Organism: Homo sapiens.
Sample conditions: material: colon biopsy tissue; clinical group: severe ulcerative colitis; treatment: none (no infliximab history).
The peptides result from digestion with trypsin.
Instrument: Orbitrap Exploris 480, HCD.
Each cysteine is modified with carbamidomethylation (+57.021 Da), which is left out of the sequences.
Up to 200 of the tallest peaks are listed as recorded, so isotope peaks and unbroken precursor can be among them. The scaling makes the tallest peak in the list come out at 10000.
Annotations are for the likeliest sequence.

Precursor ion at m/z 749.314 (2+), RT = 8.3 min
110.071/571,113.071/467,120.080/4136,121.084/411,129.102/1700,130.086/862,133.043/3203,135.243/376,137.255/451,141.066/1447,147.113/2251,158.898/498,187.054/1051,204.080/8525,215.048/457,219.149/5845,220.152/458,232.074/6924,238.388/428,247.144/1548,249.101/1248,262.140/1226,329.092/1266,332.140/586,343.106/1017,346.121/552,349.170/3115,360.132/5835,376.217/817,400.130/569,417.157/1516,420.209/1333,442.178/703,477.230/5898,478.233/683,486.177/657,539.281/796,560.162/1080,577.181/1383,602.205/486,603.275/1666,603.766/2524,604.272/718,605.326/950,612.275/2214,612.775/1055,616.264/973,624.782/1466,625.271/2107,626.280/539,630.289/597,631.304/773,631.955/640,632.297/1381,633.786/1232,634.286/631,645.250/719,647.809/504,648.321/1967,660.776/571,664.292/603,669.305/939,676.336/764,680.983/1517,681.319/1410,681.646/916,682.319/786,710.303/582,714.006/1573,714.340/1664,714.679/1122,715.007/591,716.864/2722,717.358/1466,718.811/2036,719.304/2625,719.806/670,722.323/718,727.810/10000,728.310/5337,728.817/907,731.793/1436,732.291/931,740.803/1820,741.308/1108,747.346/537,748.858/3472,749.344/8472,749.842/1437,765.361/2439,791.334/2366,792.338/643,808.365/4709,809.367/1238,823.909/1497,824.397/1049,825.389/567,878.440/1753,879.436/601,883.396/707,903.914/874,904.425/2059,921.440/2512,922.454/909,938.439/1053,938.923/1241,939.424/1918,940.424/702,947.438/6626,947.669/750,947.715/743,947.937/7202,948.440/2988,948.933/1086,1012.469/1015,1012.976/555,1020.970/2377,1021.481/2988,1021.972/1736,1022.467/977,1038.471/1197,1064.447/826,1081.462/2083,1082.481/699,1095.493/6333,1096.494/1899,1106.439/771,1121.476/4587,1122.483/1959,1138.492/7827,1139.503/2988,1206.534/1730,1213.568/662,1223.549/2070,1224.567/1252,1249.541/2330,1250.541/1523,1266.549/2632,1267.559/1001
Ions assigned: a2 at 204.080, y10 at 1138.492, b2 at 232.074, y5 at 477.230, b3 at 360.132, y7 at 808.365, y10-NH3 at 1121.476, a1 at 133.043, y3 at 349.170, y10 M+1 at 1139.503, y11 at 1266.549, y8 at 921.440, y7-NH3 at 791.334, y11-NH3 at 1249.541, y1 at 147.113, y11-NH3++ at 625.271, y9 at 1081.462, y8-NH3 at 904.425, y6 at 648.321, y10-NH3 M+1 at 1122.483, parent-NH3++ at 740.803, y1-H2O at 129.102, y11-NH3 M+1 at 1250.541, b4 at 417.157, y11-H2O++ at 624.782, b5 at 577.181, y4 at 420.209, y7 M+1 at 809.367, y11++ at 633.786, y2 at 262.140, parent-NH3++ M+1 at 741.308, b5-NH3 at 560.162, b3-NH3 at 343.106, y11 M+1 at 1267.559, y12++ at 669.305, y1-NH3 at 130.086, y9-NH3 at 1064.447, y6-NH3 at 631.304, y5 M+1 at 478.233, y7-NH3 M+1 at 792.338, y11++ M+1 at 634.286, a3 at 332.140, y12-NH3++ at 660.776, b4-NH3 at 400.130
Proposed sequence: CAQGCICK[+43.0058]GASDK (confidence 90%)
PTMs: carbamylation on K8
Elemental formula: C56H96N20O22S3
Calculated monoisotopic mass: 1496.6170 Da
Matched intensity: 40%
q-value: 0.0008
Species: Homo sapiens
Precursor neutral mass: 1496.613 Da
Order not fixed by the main ion series: none